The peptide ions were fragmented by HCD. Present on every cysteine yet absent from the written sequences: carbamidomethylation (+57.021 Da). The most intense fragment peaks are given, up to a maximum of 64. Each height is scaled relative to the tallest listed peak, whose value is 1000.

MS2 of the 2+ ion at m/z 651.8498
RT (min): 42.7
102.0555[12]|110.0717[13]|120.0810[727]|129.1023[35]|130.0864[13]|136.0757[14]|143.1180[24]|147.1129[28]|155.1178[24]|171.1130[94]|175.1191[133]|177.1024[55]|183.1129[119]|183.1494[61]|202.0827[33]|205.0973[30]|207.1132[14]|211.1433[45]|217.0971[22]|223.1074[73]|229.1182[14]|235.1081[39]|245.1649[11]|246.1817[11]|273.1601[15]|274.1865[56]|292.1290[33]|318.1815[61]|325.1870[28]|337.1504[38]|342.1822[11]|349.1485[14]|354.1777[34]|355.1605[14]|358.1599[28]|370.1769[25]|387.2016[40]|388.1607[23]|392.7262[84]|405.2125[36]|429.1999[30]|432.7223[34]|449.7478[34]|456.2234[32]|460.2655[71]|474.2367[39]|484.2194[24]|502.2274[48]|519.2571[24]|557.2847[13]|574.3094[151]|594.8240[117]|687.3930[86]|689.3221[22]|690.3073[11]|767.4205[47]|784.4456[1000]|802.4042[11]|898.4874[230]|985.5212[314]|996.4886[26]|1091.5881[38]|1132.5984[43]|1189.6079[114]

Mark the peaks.
immonium F = 120.0810; a2 = 143.1180; b2 = 171.1130; y1 = 175.1191; internal GF-CO = 177.1024; internal PI-CO = 183.1494; internal SN = 202.0827; internal GF = 205.0973; internal FS-CO = 207.1132; internal PI = 211.1433; internal FS-H2O = 217.0971; internal FS = 235.1081; y2 = 274.1865; internal GFS = 292.1290; b3 = 318.1815; internal NPI = 325.1870; internal FSN = 349.1485; b4-H2O = 387.2016; y6^2+ = 392.7262; b4 = 405.2125; y7^2+ = 449.7478; y3 = 460.2655; b5-NH3 = 502.2274; b5 = 519.2571; y4-NH3 = 557.2847; y4 = 574.3094; y5 = 687.3930; y6-NH3 = 767.4205; y6 = 784.4456; y7 = 898.4874; y8 = 985.5212; y9 = 1132.5984; y10 = 1189.6079

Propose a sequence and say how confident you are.
LGFSNPINWVR, probability 99%

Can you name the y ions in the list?
y1, y2, y3, y4, y5, y6, y7, y8, y9 and y10.

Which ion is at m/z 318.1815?
Ion b3 is the peak at m/z 318.1815: the first 3 residues (LGF), charge 1+.